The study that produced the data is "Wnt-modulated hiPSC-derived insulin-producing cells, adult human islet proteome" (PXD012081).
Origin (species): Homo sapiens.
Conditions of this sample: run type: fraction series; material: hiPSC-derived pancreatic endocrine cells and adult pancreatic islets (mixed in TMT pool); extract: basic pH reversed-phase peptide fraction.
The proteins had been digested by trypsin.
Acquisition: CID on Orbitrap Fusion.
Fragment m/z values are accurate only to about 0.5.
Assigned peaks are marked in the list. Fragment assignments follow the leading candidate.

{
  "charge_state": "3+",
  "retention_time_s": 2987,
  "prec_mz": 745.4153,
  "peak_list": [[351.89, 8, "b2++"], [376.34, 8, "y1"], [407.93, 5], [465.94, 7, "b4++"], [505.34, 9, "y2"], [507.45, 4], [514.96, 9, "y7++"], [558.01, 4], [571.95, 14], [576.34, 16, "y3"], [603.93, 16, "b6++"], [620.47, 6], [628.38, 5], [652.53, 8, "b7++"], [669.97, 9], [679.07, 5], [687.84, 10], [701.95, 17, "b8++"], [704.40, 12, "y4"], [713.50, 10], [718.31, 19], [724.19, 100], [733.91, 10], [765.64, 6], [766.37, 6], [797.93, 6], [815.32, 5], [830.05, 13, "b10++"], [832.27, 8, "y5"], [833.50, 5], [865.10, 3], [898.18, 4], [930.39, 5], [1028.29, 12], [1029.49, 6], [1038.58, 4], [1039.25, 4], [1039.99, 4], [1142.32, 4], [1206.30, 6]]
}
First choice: (tmt)-K(tmt)DVEM(ox)EPVQQAEK(tmt)
Certainty: 99%
Could also be: none found
Calculated monoisotopic mass: 2233.2233 Da | Precursor error: +0.4 ppm | Intensity explained: 32% | Bonds covered: 9 of 12 | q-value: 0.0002 | Source protein: Rho-associated protein kinase 1 (ROCK1, Q13464) | Location: 1208-1220 | Species: Homo sapiens | Observed mass: 2233.224 Da | Order not fixed by the main ion series: K1-D2, V3-E4, M5-E6